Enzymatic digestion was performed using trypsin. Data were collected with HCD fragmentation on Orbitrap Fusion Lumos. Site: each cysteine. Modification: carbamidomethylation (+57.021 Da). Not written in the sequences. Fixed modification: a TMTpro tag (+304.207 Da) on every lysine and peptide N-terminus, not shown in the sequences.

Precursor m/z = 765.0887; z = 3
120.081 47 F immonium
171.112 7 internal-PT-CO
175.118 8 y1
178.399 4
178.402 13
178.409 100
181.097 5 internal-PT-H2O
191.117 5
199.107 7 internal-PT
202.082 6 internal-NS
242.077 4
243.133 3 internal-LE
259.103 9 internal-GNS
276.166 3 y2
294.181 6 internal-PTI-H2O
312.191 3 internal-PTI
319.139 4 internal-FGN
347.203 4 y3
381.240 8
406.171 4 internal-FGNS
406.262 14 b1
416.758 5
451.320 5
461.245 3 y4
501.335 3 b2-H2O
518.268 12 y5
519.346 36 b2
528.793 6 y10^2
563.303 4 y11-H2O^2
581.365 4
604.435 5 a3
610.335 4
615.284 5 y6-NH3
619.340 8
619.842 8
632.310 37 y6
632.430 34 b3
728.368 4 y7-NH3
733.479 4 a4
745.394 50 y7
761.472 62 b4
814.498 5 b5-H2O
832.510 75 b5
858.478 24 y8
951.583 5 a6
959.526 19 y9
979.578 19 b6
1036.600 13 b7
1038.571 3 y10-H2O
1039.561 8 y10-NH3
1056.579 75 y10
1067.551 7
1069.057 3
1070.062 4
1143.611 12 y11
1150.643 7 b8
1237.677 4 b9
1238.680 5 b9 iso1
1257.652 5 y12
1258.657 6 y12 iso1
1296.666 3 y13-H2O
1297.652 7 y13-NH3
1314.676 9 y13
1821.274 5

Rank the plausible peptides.
TLLEAFGNSPTIINGNATR
Confidence: confident

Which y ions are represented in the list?
y1, y2, y3, y4, y5, y6, y7, y8, y9, y10, y11, y12 and y13.

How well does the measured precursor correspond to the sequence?
We calculate m/z 765.0872, so the error is +1.9 ppm.